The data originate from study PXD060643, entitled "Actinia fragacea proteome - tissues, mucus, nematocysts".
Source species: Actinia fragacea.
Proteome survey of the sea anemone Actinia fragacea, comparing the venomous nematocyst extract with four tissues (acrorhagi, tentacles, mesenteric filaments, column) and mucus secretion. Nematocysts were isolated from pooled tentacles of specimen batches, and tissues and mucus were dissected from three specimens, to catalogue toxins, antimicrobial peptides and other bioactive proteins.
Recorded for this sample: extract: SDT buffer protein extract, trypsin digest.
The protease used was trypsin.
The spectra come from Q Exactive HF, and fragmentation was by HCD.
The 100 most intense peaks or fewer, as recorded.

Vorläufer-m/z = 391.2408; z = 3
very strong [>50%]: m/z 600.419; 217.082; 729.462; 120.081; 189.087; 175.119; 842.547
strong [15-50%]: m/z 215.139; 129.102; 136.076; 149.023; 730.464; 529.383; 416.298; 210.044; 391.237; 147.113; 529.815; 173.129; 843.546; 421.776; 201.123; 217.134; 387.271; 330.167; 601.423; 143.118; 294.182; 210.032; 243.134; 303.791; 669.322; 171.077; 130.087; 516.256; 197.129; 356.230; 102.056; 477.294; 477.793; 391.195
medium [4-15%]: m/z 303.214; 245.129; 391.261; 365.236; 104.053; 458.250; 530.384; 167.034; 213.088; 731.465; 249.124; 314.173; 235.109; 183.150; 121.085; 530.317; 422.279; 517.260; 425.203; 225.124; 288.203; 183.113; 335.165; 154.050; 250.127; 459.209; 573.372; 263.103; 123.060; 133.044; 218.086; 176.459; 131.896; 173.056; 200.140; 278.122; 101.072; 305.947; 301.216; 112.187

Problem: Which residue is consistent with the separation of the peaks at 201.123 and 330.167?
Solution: Gap 129.044: glutamate (E), residue mass 129.043.

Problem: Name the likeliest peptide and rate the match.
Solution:
- ISELEALLKR: 99%

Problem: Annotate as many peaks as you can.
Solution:
* 175.119 = y1+
* 303.214 = y2+
* 416.298 = y3+
* 529.383 = y4+
* 600.419 = y5+
* 729.462 = y6+
* 365.236 = y6++
* 842.547 = y7+
* 421.776 = y7++
* 529.815 = y9++
* 201.123 = b2+
* 330.167 = b3+
* 200.140 = y3-NH3++
* 356.230 = y6-H2O++
* 477.294 = y8-H2O++
* 183.113 = b2-H2O+
* 173.129 = a2+
* 314.173 = internal LEA
* 459.209 = internal SELE
* 102.056 = imm. E
* 422.279 = y7++ isotope
* 477.793 = y8-H2O++ isotope
* 530.317 = y9++ isotope
* 530.384 = y4+ isotope
* 601.423 = y5+ isotope
* 730.464 = y6+ isotope
* 731.465 = y6+ 2nd isotope
* 843.546 = y7+ isotope

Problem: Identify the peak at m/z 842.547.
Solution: The ion observed at m/z 842.547 is y7+. It represents the last 7 residues (LEALLKR), charge 1+.

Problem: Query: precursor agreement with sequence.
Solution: The theoretical m/z is 391.2397, which gives an error of +2.9 ppm.

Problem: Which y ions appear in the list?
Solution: y1, y2, y3, y4, y5, y6, y7 and y9.